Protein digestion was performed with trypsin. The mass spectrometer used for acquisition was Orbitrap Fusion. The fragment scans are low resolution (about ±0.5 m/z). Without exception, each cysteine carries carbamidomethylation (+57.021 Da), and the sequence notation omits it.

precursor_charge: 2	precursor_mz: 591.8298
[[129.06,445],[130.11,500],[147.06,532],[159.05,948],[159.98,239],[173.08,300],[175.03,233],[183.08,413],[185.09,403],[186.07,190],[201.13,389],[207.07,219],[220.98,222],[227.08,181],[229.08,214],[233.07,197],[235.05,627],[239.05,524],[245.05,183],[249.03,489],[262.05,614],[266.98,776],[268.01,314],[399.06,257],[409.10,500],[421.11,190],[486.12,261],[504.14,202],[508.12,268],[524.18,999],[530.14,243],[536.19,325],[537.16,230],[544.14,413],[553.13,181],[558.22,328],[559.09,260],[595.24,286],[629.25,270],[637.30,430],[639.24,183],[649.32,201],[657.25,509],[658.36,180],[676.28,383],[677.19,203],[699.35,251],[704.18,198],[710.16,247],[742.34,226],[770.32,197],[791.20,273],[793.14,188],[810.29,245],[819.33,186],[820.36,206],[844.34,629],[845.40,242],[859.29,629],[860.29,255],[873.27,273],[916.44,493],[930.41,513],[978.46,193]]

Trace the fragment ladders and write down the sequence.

For the precursor at m/z 591.8298 in charge state 2+, the neutral mass is 1181.645 Da.

For the y series, read from the C-terminus and start from water plus a proton (19.018):
y1 147.06: +128.04 = K/Q
y? 649.32: +502.26 = an unresolved gap
y? 819.33: +170.01 = a mass that would fit A + V, or G + L/I
y? 916.44: +97.11 = P
From the final y ion to the full peptide (MH+): 266.21 = a mass that would fit E + H

b series, read from the N-terminus, starting from a proton (1.007):
b2 266.98: +265.97 = a mass that would fit E + H
b4 421.11: +154.13 = a mass that would fit G + P
b? 810.29: +389.18 = an unresolved gap
From the last b ion to the whole peptide (MH+, less water): 354.35 = an unresolved gap

b 421.11 plus y 819.33 differs from the neutral mass plus two protons by 56.78 = G
b 421.11 plus y 649.32 differs from the neutral mass plus two protons by 113.23 = L/I
b 810.29 plus y 649.32 differs from the neutral mass plus two protons by 275.95 = a mass that would fit E + F, or E + M(+15.99), or L/I + Y
b 810.29 plus y 147.06 differs from the neutral mass plus two protons by 226.31 = a mass that would fit E + P, or L/I + L/I

What the steps support is (265.97 Da)PGL(275.95 Da)(226.31 Da)(K/Q); they leave the rest open. L = Leu or Ile.

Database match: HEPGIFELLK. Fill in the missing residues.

265.97 = HE (calculated 266.102)
275.95 = FE (calculated 276.111)
226.31 = LL (calculated 226.168)
The peptide's calculated mass is 1181.644 Da.

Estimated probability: 99%
Annotation:
mz,ion
147.06,y1
649.32,y5
819.33,y7
916.44,y8
266.98,b2
421.11,b4
810.29,b7
129.06,y1-H2O
249.03,b2-H2O
239.05,a2